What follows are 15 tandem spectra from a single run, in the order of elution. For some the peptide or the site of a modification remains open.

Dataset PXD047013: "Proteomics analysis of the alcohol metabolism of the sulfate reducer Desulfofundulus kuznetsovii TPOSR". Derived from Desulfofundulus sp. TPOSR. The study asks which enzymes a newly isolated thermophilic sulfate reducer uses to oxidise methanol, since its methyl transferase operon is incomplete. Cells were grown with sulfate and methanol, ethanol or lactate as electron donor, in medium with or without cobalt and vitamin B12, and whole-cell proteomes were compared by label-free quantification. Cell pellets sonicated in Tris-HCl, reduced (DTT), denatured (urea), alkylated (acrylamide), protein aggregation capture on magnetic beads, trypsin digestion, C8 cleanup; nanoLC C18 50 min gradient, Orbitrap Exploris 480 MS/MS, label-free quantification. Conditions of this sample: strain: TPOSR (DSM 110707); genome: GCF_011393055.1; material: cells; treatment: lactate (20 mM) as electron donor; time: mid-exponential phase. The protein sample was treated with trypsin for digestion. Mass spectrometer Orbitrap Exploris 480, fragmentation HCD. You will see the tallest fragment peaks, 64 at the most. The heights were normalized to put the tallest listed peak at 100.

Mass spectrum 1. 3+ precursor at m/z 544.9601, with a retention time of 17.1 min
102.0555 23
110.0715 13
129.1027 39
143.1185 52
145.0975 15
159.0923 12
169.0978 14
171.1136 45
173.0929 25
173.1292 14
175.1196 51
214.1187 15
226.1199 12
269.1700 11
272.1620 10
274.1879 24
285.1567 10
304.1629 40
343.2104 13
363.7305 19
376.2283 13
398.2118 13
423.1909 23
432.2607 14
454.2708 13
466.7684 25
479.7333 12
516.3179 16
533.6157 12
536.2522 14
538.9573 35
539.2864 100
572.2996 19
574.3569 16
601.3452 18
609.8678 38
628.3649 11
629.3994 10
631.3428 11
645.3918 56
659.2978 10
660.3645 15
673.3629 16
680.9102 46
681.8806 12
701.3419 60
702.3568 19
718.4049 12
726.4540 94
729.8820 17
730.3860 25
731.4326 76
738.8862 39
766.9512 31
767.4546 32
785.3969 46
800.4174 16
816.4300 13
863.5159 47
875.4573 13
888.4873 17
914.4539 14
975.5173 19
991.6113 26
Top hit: RNMGLEVNTSSLRR
Confidence: 0.90
Alternative assignments: nothing close
Mods: none
Monoisotopic mass: 1631.8526 Da
Share of listed intensity explained: 28%
Backbone bonds with an ion: 6 of 13
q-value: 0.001
Protein: Histidinol-phosphatase (SAMN02745219_00960, A0A1M6DLH7)
Order not fixed by the main ion series: N2-L5, T9-R13
What each peak is:
mz,ion
175.1196,y1
466.7684,y8^2
738.8862,y13^2
572.2996,b5
701.3419,b6
800.4174,b7
914.4539,b8
729.8820,b13^2
601.3452,y5-NH3
816.4300,y7-NH3
538.9573,prec-H2O^3
539.2864,prec-NH3^3
102.0555,immonium E
730.3860,b13^2 iso1
Another precursor seems to contribute: VATAAAGVKHPLLEVR (3+), giving b2 171.1136, b3 272.1620, y2 274.1879, y4 516.3179, y5 629.3994, y6 726.4540, y7 863.5159, y8 991.6113

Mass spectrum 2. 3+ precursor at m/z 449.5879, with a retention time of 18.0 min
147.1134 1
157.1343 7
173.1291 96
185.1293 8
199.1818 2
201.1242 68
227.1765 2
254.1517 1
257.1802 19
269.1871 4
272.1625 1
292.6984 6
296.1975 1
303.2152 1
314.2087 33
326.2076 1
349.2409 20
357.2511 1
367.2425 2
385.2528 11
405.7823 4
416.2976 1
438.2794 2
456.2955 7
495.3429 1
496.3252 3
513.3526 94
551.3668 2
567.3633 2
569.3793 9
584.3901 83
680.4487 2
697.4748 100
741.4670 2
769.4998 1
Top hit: SQYGVAPELVRK
Confidence: 0.90
Alternative assignments: nothing close
Mods: none
Monoisotopic mass: 1345.7354 Da
Share of listed intensity explained: 4%
Backbone bonds with an ion: 4 of 11
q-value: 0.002
Order not fixed by the main ion series: S1-G4, V5-A6, P7-V10
What each peak is:
mz,ion
147.1134,y1
303.2152,y2
741.4670,y6
456.2955,y8^2
385.2528,y3-NH3

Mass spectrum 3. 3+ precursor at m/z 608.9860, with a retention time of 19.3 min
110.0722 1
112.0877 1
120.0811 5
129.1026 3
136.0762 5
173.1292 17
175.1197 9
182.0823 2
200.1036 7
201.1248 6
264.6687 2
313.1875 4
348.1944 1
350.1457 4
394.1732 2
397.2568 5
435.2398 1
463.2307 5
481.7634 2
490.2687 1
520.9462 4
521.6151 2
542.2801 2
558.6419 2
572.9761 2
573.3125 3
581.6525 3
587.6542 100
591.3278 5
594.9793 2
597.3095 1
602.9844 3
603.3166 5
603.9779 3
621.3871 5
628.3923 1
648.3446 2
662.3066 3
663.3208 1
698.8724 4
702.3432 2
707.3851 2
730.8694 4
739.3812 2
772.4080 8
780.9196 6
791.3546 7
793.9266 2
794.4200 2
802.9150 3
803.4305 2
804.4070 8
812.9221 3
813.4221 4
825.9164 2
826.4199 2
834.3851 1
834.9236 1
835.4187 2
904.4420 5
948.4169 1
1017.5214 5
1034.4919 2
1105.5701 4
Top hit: SLFTERENGVM[Oxidation]TLRR
Confidence: 0.90
Alternative assignments: nothing close
Mods: oxidation on M11
Monoisotopic mass: 1823.9312 Da
Share of listed intensity explained: 60%
Backbone bonds with an ion: 5 of 14
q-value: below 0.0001
Protein: Orotate phosphoribosyltransferase (pyrE, A0A1M6BSU9)
Order not fixed by the main ion series: S1-L2, T4-E7, N8-G9, V10-R14
What each peak is:
mz,ion
175.1197,y1
481.7634,y8^2
739.3812,y12^2
812.9221,y13^2
542.2801,y13^3
201.1248,b2
348.1944,b3
1034.4919,b9
825.9164,b14^2
264.6687,y4-NH3^2
628.3923,y5-CH4SO
707.3851,y12-CH4SO^2
730.8694,y12-NH3^2
780.9196,y13-CH4SO^2
804.4070,y13-NH3^2
173.1292,a2
587.6542,prec-CH4SO^3
602.9844,prec-H2O^3
603.3166,prec-NH3^3
112.0877,immonium R-NH3
120.0811,immonium F
813.4221,y13^2 iso1
826.4199,b14^2 iso1
Another precursor seems to contribute: AQLIEGDVTDR (2+), giving b2 200.1036, b3 313.1875, y7 791.3546, y8 904.4420, y9 1017.5214

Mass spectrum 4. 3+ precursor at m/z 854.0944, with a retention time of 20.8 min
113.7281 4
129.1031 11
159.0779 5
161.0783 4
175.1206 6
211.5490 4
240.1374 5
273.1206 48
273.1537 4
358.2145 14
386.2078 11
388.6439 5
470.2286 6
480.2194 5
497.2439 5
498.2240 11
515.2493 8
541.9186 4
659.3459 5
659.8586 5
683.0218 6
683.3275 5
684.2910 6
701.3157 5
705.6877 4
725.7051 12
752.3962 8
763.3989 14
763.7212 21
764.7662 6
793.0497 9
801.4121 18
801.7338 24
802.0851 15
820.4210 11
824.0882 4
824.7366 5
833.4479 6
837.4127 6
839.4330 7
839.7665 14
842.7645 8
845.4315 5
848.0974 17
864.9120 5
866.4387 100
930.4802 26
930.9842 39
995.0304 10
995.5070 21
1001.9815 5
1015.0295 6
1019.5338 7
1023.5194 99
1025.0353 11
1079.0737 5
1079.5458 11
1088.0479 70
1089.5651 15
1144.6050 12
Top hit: TGNLEGEKPMWAARGETATVANTR
Confidence: 0.90
Alternative assignments: nothing close
Mods: none
Monoisotopic mass: 2559.2500 Da
Share of listed intensity explained: 60%
Backbone bonds with an ion: 11 of 23
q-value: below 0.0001
Protein: Thiamine thiazole synthase (thi4, A0A1M6K7G9)
Order not fixed by the main ion series: T1-G2, G6-E7, P9-M10, A12-R14, G15-E16, T17-T23
What each peak is:
mz,ion
175.1206,y1
833.4479,y8
1019.5338,y10
659.3459,y13^2
752.3962,y14^2
866.4387,y16^2
930.4802,y17^2
1023.5194,y19^2
1088.0479,y20^2
1144.6050,y21^2
159.0779,b2
273.1206,b3
386.2078,b4
515.2493,b5
701.3157,b7
1079.5458,y20-NH3^2
497.2439,b5-H2O
498.2240,b5-NH3
684.2910,b7-NH3
848.0974,prec-H2O^3
930.9842,y17^2 iso1

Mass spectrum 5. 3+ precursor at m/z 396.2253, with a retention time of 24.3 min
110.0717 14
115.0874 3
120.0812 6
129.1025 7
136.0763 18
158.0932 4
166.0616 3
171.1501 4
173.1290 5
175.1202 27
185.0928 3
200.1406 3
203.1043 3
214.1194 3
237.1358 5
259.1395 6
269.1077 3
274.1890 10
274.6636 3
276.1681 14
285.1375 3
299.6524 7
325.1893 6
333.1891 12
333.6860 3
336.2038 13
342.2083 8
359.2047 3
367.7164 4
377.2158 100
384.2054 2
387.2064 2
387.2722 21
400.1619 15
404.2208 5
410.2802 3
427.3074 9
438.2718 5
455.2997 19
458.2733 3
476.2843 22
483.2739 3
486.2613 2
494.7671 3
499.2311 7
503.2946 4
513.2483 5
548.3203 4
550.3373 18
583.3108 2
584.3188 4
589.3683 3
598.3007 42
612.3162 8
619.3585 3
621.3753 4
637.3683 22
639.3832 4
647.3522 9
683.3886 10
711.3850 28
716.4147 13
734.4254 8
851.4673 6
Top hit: VVHFDLVTTR
Confidence: 0.99
Alternative assignments: nothing close
Mods: none
Monoisotopic mass: 1185.6506 Da
Share of listed intensity explained: 58%
Backbone bonds with an ion: 8 of 9
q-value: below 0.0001
Protein: Ppx/GppA phosphatase (SAMN02745219_01042, A0A1M6DY34)
Order not fixed by the main ion series: none
What each peak is:
mz,ion
175.1202,y1
276.1681,y2
377.2158,y3
476.2843,y4
589.3683,y5
851.4673,y7
494.7671,y8^2
336.2038,b3
483.2739,b4
598.3007,b5
299.6524,b5^2
711.3850,b6
158.0932,y1-NH3
259.1395,y2-NH3
359.2047,y3-H2O
458.2733,y4-H2O
171.1501,a2
683.3886,a6
185.0928,int. TT-H2O
203.1043,int. TT
237.1358,int. VH
285.1375,int. HF
384.2054,int. VHF
400.1619,int. HFD
499.2311,int. VHFD
513.2483,int. HFDL
110.0717,immonium H
120.0812,immonium F
Another precursor seems to contribute: KVNIPSYLVR (3+), giving y2 274.1890, y3 387.2722, b4 455.2997, y4 550.3373, y5 637.3683, b6 639.3832, y6 734.4254

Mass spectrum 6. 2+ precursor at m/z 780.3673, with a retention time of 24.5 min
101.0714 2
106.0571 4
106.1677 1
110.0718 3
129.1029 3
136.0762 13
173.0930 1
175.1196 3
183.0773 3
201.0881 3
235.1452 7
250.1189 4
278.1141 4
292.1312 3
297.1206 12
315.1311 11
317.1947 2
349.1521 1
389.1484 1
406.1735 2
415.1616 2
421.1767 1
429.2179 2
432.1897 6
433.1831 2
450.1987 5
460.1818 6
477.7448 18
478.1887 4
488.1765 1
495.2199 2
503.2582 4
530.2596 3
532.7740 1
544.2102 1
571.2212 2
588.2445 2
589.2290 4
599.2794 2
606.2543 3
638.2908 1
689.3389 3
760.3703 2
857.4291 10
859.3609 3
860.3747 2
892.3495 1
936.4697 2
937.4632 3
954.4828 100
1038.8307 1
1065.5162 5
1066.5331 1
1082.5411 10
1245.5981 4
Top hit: EANYQPPAWGEAAR
Confidence: 0.99
Alternative assignments: nothing close
Mods: none
Monoisotopic mass: 1558.7165 Da
Share of listed intensity explained: 81%
Backbone bonds with an ion: 10 of 13
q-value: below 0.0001
Protein: Selenocysteine-specific elongation factor (SAMN02745219_02517, A0A1M6J5V9)
Order not fixed by the main ion series: E1-A2, G10-E11
What each peak is:
mz,ion
175.1196,y1
317.1947,y3
503.2582,y5
689.3389,y6
760.3703,y7
857.4291,y8
429.2179,y8^2
954.4828,y9
477.7448,y9^2
1082.5411,y10
1245.5981,y11
201.0881,b2
315.1311,b3
606.2543,b5
936.4697,y9-H2O
937.4632,y9-NH3
1065.5162,y10-NH3
532.7740,y10-H2O^2
183.0773,b2-H2O
297.1206,b3-H2O
460.1818,b4-H2O
588.2445,b5-H2O
589.2290,b5-NH3
173.0930,a2
250.1189,int. NY-CO
278.1141,int. NY
292.1312,int. YQ
349.1521,int. ANY
406.1735,int. NYQ
638.2908,int. PPAWGE
101.0714,immonium Q
136.0762,immonium Y

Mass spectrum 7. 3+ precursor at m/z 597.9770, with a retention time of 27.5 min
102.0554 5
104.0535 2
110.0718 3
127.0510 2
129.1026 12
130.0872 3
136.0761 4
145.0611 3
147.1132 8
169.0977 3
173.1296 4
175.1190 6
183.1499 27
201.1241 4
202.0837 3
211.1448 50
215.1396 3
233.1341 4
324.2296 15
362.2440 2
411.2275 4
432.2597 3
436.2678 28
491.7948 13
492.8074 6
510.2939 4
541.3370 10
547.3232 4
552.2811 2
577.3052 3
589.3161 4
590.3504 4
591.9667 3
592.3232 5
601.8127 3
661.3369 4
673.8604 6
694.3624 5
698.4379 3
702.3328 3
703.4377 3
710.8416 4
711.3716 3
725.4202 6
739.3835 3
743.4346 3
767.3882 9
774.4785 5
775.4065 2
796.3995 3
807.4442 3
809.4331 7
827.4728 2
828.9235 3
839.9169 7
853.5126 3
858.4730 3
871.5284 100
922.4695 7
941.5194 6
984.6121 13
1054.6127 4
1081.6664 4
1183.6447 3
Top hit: ISNMYEINEALRGPGK
Confidence: 0.90
Alternative assignments: nothing close
Mods: none
Monoisotopic mass: 1790.8985 Da
Share of listed intensity explained: 18%
Backbone bonds with an ion: 10 of 15
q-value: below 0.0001
Protein: Selenium metabolism protein YedF (SAMN02745219_00059, A0A1M6A913)
Order not fixed by the main ion series: A10-G15
What each peak is:
mz,ion
147.1132,y1
698.4379,y7
827.4728,y8
941.5194,y9
1054.6127,y10
1183.6447,y11
592.3232,y11^2
673.8604,y12^2
739.3835,y13^2
796.3995,y14^2
839.9169,y15^2
201.1241,b2
129.1026,y1-H2O
130.0872,y1-NH3
173.1296,a2
591.9667,prec-H2O^3
102.0554,immonium E
104.0535,immonium M
136.0761,immonium Y
Another precursor seems to contribute: GSEDIM[Oxidation]WTIK (2+), giving b2 145.0611, y4 547.3232, y5 694.3624, y6 807.4442, y7 922.4695

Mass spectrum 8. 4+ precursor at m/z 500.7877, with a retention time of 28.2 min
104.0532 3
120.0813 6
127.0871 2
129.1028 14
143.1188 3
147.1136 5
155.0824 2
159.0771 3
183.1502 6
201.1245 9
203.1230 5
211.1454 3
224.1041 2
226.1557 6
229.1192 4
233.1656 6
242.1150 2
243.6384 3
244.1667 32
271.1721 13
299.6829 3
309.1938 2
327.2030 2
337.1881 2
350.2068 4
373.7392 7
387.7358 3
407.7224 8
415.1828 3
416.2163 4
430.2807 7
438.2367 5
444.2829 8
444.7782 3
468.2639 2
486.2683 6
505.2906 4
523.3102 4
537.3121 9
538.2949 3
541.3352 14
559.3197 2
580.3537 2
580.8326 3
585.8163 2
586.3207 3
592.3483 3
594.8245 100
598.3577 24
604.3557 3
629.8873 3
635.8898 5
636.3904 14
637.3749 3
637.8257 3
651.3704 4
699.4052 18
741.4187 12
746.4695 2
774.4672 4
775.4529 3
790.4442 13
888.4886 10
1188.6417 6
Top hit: RGYKVGILDADITGPSIPK
Confidence: 0.99
Alternative assignments: nothing close
Mods: none
Monoisotopic mass: 1999.1102 Da
Share of listed intensity explained: 68%
Backbone bonds with an ion: 11 of 18
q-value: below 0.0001
Order not fixed by the main ion series: R1-K4, G6-I7, L8-A10, S16-I17
What each peak is:
mz,ion
147.1136,y1
244.1667,y2
444.2829,y4
541.3352,y5
271.1721,y5^2
598.3577,y6
299.6829,y6^2
699.4052,y7
350.2068,y7^2
505.2906,b4
604.3557,b5
774.4672,b7
387.7358,b7^2
537.3121,b10^2
1188.6417,b11
594.8245,b11^2
651.3704,b12^2
468.2639,b13^3
586.3207,b17^3
129.1028,y1-H2O
226.1557,y2-H2O
580.3537,y6-H2O
585.8163,b11-H2O^2
746.4695,a7
127.0871,int. GP-CO
155.0824,int. GP
159.0771,int. TG
183.1502,int. IP-CO
201.1245,int. SI
211.1454,int. IP
224.1041,int. GPS-H2O
229.1192,int. LD
242.1150,int. GPS
415.1828,int. LDAD

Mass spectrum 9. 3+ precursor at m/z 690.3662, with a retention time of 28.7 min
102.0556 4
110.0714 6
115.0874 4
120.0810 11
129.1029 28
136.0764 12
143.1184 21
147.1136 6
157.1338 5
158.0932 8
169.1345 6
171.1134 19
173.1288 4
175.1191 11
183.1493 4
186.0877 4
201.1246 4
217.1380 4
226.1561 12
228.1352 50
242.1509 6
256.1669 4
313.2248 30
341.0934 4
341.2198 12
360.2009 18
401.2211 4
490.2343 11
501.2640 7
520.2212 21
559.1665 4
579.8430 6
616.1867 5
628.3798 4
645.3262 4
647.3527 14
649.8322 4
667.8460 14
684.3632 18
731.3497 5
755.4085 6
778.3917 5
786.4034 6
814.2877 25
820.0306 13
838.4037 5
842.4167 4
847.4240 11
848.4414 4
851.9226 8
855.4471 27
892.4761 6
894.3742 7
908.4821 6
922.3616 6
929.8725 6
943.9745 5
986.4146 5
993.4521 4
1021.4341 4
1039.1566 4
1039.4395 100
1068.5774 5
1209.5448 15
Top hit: ERLVQELAEAERIGDQGR
Confidence: 0.90
Alternative assignments: nothing close
Mods: none
Monoisotopic mass: 2068.0661 Da
Share of listed intensity explained: 20%
Backbone bonds with an ion: 9 of 17
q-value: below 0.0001
Protein: DNA primase (dnaG, A0A1M6A5H1)
Order not fixed by the main ion series: L3-V4, Q5-E6, L7-E9, A10-E11, I13-D15, Q16-G17
What each peak is:
mz,ion
175.1191,y1
360.2009,y3
645.3262,y6
401.2211,y7^2
501.2640,y9^2
786.4034,y14^2
892.4761,y16^2
647.3527,y17^3
755.4085,b6
1068.5774,b9
855.4471,b15^2
158.0932,y1-NH3
102.0556,a1
684.3632,prec-H2O^3

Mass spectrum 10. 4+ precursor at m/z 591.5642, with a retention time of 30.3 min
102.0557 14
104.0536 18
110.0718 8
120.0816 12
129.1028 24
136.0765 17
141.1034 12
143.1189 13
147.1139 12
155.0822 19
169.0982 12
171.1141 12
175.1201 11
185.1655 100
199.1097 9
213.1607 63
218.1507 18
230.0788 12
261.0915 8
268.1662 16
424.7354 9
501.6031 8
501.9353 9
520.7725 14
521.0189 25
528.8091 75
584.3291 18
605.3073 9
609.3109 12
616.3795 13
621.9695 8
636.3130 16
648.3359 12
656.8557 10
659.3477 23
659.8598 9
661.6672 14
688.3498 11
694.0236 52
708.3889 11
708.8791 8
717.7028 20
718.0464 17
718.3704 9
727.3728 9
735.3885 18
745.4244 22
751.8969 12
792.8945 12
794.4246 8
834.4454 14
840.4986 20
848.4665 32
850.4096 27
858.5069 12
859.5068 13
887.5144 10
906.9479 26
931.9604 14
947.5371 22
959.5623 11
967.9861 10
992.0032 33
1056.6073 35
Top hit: LVAPGLIDMHVHFREPGFEAK
Confidence: 0.99
Alternative assignments: nothing close
Mods: none
Monoisotopic mass: 2362.2256 Da
Share of listed intensity explained: 47%
Backbone bonds with an ion: 11 of 20
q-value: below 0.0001
Protein: Dihydroorotase (pyrC, A0A1M6BSX6)
Order not fixed by the main ion series: L1-V2, G5-L6, H10-V11, H12-E15, P16-E19
What each peak is:
mz,ion
147.1139,y1
218.1507,y2
648.3359,y6
609.3109,y10^2
727.3728,y12^2
792.8945,y13^2
850.4096,y14^2
906.9479,y15^2
992.0032,y17^2
661.6672,y17^3
694.0236,y18^3
520.7725,y18^4
717.7028,y19^3
213.1607,b2
129.1028,y1-H2O
718.3704,y12-H2O^2
185.1655,a2
268.1662,int. VAP
102.0557,immonium E
104.0536,immonium M
110.0718,immonium H
120.0816,immonium F
521.0189,y18^4 iso1
Another precursor seems to contribute: VIVVHGDQVVMEPTLEEALKR (4+), giving y1 175.1201, y5 616.3795, y6 745.4244, b8 848.4665, y7 858.5069, b9 947.5371, y8 959.5623, y9 1056.6073

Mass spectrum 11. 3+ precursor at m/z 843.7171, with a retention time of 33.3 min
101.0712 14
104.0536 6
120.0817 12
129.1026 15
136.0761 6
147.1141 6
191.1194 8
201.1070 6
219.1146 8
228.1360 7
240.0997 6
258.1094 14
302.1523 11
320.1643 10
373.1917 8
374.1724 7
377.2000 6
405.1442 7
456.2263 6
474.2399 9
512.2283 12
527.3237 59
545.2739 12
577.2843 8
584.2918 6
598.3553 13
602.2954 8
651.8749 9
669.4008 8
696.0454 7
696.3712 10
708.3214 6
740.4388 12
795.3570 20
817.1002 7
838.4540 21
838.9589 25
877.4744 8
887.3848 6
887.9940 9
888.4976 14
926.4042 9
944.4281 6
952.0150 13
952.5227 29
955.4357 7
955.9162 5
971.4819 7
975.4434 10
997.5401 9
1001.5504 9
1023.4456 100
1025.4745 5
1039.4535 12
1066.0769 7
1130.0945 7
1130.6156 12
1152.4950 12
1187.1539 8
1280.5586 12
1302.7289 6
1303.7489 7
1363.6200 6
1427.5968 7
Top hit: AFTATAGPGNTLM[Oxidation]QEPMSMAEAMR
Confidence: 0.99
Alternative assignments: nothing close
Mods: oxidation on M13
Monoisotopic mass: 2528.1168 Da
Share of listed intensity explained: 42%
Backbone bonds with an ion: 12 of 23
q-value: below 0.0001
Order not fixed by the main ion series: A1-F2, A4-G7, P8-L12, A20-E21, A22-R24
What each peak is:
mz,ion
377.2000,y3
577.2843,y5
708.3214,y6
795.3570,y7
926.4042,y8
1023.4456,y9
512.2283,y9^2
1152.4950,y10
1280.5586,y11
1427.5968,y12
955.4357,y17^2
219.1146,b2
320.1643,b3
201.1070,b2-H2O
302.1523,b3-H2O
373.1917,b4-H2O
474.2399,b5-H2O
545.2739,b6-H2O
602.2954,b7-H2O
971.4819,b11-H2O
191.1194,a2
101.0712,immonium Q
104.0536,immonium M
120.0817,immonium F
Another precursor seems to contribute: MRKFKVLVNGEPFEVQVQEIQEAAAPPSVK (4+), giving y1 147.1141, y5 527.3237, y7 669.4008, y8 740.4388, y10 997.5401

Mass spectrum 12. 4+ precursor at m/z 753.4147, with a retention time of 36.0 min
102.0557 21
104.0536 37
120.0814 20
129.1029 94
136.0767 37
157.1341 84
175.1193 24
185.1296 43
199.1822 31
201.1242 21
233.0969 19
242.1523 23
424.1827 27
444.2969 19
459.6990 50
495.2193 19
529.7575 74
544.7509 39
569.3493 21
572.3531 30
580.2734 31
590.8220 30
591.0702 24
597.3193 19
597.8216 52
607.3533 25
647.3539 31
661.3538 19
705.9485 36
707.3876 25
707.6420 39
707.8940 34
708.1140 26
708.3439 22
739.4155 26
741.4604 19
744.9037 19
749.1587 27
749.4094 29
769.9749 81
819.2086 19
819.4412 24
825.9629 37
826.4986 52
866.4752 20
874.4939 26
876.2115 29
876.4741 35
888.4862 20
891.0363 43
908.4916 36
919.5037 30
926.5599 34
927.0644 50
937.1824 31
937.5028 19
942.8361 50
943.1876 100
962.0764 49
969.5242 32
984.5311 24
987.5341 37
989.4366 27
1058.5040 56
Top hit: M[Oxidation]VTSPDEAAAVAAEIGAPVVIKSQVLSGKR
Confidence: 0.90
Alternative assignments: nothing close
Mods: oxidation on M1
Monoisotopic mass: 3009.6169 Da
Share of listed intensity explained: 27%
Backbone bonds with an ion: 11 of 29
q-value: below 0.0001
Protein: Succinate--CoA ligase [ADP-forming] subunit beta (sucC, A0A1M6BK30)
Order not fixed by the main ion series: M1-T3, S4-A10, P18-K22, S23-K29
What each peak is:
mz,ion
175.1193,y1
874.4939,y8
705.9485,y13^2
741.4604,y14^2
769.9749,y15^2
826.4986,y16^2
891.0363,y17^2
926.5599,y18^2
962.0764,y19^2
888.4862,y27^3
989.4366,b10
749.1587,prec-NH3^4
242.1523,int. AAV
102.0557,immonium E
104.0536,immonium M
749.4094,prec-NH3^4 iso1
927.0644,y18^2 iso1

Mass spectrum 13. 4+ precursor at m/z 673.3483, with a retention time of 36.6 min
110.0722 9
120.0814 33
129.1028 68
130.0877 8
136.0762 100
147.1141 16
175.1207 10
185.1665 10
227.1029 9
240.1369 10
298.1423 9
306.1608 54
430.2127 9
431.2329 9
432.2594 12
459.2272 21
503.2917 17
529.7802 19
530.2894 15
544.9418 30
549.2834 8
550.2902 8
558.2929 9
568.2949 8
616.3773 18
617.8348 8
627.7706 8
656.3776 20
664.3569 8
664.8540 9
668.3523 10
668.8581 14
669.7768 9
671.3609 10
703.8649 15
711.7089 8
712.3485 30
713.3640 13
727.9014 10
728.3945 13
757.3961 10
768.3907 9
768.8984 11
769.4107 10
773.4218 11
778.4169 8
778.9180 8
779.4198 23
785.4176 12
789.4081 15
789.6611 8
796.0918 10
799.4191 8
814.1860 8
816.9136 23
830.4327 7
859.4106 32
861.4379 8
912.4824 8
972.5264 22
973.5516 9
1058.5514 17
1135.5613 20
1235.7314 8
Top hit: [Gln->pyro-Glu]-QALYVKEKDPEATVYIFYKDMR
Confidence: 0.99
Alternative assignments: nothing close
Mods: cyclisation to pyroglutamate on the N-terminus
Monoisotopic mass: 2689.3462 Da
Share of listed intensity explained: 55%
Backbone bonds with an ion: 13 of 21
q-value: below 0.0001
Protein: Putative adenylylsulfate reductase-associated electron transfer protein QmoB (SAMN02745219_03060, A0A1M6L585)
Order not fixed by the main ion series: Q1-Y4, K6-D9, T13-V14, Y15-I16
What each peak is:
mz,ion
175.1207,y1
306.1608,y2
549.2834,y4
712.3485,y5
859.4106,y6
430.2127,y6^2
1135.5613,y8
568.2949,y8^2
668.3523,y10^2
703.8649,y11^2
768.3907,y12^2
816.9136,y13^2
544.9418,y13^3
711.7089,y17^3
459.2272,b4
558.2929,b5
1058.5514,b9
529.7802,b9^2
778.4169,b14^2
757.3961,b19^3
769.4107,b14-H2O^2
431.2329,a4
668.8581,prec-H2O^4
227.1029,int. PE
298.1423,int. PEA
120.0814,immonium F
136.0762,immonium Y
768.8984,y12^2 iso1
778.9180,b14^2 iso1

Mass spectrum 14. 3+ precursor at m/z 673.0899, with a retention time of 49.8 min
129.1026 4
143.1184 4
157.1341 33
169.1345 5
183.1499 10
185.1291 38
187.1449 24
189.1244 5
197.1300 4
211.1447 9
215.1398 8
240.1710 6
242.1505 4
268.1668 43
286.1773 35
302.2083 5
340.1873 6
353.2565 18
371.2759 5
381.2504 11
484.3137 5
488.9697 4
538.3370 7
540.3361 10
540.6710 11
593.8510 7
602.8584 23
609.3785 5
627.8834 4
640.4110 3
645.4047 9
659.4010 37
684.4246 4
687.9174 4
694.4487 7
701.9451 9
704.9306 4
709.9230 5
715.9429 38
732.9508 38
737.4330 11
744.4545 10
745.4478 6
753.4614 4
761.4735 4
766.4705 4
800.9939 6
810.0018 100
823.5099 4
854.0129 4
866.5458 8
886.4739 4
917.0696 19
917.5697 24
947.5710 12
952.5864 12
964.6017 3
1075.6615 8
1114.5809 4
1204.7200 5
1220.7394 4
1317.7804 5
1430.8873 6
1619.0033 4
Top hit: IATIPLELRQPLKEILGI
Confidence: 0.99
Alternative assignments: nothing close
Mods: none
Monoisotopic mass: 2016.2347 Da
Share of listed intensity explained: 56%
Backbone bonds with an ion: 9 of 17
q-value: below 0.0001
Protein: Tetratricopeptide repeat-containing protein (SAMN02745219_01512, A0A1M6FQ53)
Order not fixed by the main ion series: L8-I15, G17-I18
What each peak is:
mz,ion
189.1244,y2
302.2083,y3
640.4110,y11^2
704.9306,y12^2
761.4735,y13^2
1619.0033,y14
810.0018,y14^2
866.5458,y15^2
917.0696,y16^2
952.5864,y17^2
185.1291,b2
286.1773,b3
800.9939,y14-H2O^2
268.1668,b3-H2O
381.2504,b4-H2O
157.1341,a2
183.1499,int. IP-CO
187.1449,int. TI-CO
197.1300,int. TI-H2O
211.1447,int. IP
215.1398,int. TI
340.1873,int. PLE
484.3137,int. LKEI
609.3785,int. PLELR
694.4487,int. PLKEIL
737.4330,int. PLELRQ
917.5697,y16^2 iso1

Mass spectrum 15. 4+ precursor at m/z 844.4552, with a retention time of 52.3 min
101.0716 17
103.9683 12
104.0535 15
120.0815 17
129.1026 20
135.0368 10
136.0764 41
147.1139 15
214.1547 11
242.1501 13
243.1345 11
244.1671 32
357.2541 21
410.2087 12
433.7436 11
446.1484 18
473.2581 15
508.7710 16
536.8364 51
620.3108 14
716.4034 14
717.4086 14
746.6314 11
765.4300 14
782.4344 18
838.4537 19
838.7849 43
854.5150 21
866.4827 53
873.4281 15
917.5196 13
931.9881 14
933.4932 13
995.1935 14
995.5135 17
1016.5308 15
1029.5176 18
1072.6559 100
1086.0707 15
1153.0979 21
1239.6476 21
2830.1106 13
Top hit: QLNAILEYAQMLNELNTDDIPPTAHVLPLK
Confidence: 0.60
Alternative assignments: nothing close
What each peak is:
mz,ion
147.1139,y1
357.2541,y3
1072.6559,y10
536.8364,y10^2
242.1501,b2
782.4344,b7
1016.5308,b9
129.1026,y1-H2O
410.2087,b4-NH3
101.0716,a1
214.1547,a2
104.0535,immonium M
136.0764,immonium Y